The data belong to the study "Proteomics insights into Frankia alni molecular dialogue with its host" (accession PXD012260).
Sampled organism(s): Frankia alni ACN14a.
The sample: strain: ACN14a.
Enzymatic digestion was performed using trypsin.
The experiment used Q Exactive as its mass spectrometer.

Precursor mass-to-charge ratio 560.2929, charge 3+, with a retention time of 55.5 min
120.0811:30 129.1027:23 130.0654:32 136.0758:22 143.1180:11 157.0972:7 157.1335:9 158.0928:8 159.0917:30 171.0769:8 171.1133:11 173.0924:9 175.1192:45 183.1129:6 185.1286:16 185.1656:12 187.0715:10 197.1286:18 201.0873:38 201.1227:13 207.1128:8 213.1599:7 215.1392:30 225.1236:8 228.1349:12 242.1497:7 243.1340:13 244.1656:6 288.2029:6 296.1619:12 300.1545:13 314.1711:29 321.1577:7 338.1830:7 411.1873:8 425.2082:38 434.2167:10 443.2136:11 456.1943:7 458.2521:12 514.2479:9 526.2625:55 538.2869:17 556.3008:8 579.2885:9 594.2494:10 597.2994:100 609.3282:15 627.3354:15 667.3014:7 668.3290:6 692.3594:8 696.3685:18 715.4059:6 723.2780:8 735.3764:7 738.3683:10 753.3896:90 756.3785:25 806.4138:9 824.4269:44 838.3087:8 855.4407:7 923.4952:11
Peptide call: ELAELAEVAGVATSYR (0.99)
PTMs: none | Formula: C73H119N19O26 | Mass error: -0.3 ppm | Share of listed intensity explained: 70%
Fragment ions:
120.0811 30 ?
129.1027 23 GV-CO internal
130.0654 32 ?
136.0758 22 imm. Y
143.1180 11 VA-CO internal
157.0972 7 GV internal
157.1335 9 LA-CO internal
158.0928 8 y1-NH3
159.0917 30 ?
171.0769 8 ?
171.1133 11 VA internal
173.0924 9 AT internal
175.1192 45 y1
183.1129 6 ?
185.1286 16 LA internal
185.1656 12 ?
187.0715 10 ?
197.1286 18 ?
201.0873 38 AE internal
201.1227 13 ?
207.1128 8 ?
213.1599 7 ?
215.1392 30 a2
225.1236 8 b2-H2O
228.1349 12 VAG internal
242.1497 7 ?
243.1340 13 b2
244.1656 6 ?
288.2029 6 ?
296.1619 12 b3-H2O
300.1545 13 AEV internal
314.1711 29 b3
321.1577 7 y2-NH3
338.1830 7 y2
411.1873 8 ?
425.2082 38 ?
434.2167 10 ?
443.2136 11 b4
456.1943 7 ?
458.2521 12 ?
514.2479 9 ?
526.2625 55 y4
538.2869 17 b5-H2O
556.3008 8 b5
579.2885 9 y5-H2O
594.2494 10 ?
597.2994 100 y5
609.3282 15 b6-H2O
627.3354 15 b6
667.3014 7 ?
668.3290 6 ?
692.3594 8 ?
696.3685 18 y6
715.4059 6 ?
723.2780 8 ?
735.3764 7 y7-H2O
738.3683 10 b7-H2O
753.3896 90 y7
756.3785 25 b7
806.4138 9 y8-H2O
824.4269 44 y8
838.3087 8 ?
855.4407 7 b8
923.4952 11 y9